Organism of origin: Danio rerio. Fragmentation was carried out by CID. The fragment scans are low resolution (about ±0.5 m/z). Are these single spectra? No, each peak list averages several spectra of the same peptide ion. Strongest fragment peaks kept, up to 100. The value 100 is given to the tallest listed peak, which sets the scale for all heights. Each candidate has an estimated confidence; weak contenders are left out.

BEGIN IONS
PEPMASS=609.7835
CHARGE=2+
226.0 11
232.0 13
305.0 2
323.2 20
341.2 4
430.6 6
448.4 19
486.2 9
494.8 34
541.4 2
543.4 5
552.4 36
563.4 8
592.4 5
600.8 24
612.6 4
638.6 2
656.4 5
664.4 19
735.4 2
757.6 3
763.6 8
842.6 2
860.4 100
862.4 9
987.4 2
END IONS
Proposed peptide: DDKPVTDSEGR - 99%
Formula: C48H79N15O22; Calculated monoisotopic mass: 1217.5524 Da; Share of listed intensity explained: 79%; Cleavages seen: 8 of 10; Order taken from the database: S8-E9, G10-R11
Assignments:
ion	m/z
y8	860.4
y10++	552.4
y9++	494.8
precursor-H2O++	600.8
y4	448.4
y6	664.4
y2	232.0
y5	563.4
y7	763.6
y10-H2O++	543.4
b6	656.4
b3-H2O	341.2
y8-H2O	842.6
b9	987.4